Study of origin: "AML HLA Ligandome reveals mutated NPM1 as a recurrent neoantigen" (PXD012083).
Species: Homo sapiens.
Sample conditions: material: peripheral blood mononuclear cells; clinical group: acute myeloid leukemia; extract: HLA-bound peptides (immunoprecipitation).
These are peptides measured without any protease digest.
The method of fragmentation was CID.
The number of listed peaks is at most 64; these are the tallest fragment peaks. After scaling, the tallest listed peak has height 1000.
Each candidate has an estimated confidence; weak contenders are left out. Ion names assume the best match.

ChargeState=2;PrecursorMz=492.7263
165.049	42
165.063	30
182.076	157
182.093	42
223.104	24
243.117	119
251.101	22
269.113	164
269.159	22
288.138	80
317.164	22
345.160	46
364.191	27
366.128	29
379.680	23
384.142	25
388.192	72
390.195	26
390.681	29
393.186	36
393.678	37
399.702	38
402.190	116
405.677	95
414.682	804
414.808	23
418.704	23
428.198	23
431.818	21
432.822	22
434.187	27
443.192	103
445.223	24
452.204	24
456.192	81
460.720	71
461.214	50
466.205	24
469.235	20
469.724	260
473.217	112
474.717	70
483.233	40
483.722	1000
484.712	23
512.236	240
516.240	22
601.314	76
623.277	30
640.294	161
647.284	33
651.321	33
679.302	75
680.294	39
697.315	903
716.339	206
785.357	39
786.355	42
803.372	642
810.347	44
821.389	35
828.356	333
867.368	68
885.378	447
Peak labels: y2+ +SY at 269.11 | y3+ +D at 384.14 | y4+ +K at 512.24 | y5+ +Q at 640.29 | y6+ +G at 697.32 | y7+ +M at 828.36 | y7++ at 414.68 | y8+ +G at 885.38 | y8++ at 443.19 | b3+ +VGM at 288.14 | b4+ +G at 345.16 | b5+ +Q at 473.22 | b6+ +K at 601.31 | b7+ +D at 716.34 | b8+ +S at 803.37 | b8++ at 402.19 | y2-H2O+ at 251.10 | y3-H2O+ at 366.13 | y6-H2O+ at 679.30 | y6-NH3+ at 680.29 | y7-H2O+ at 810.35 | y7-H2O++ at 405.68 | y8-H2O+ at 867.37 | y8-H2O++ at 434.19 | b5-NH3+ at 456.19 | b8-H2O+ at 785.36 | b8-H2O++ at 393.19 | b8-NH3++ at 393.68 | a4+ at 317.16 | a5+ at 445.22 | parent-H2O++ at 483.72
Interpretation: VGMGQKDSY (very high, 99%)
Formula: C41H65N11O15S
Precursor mass error: -0.2 ppm
Matched intensity: 80%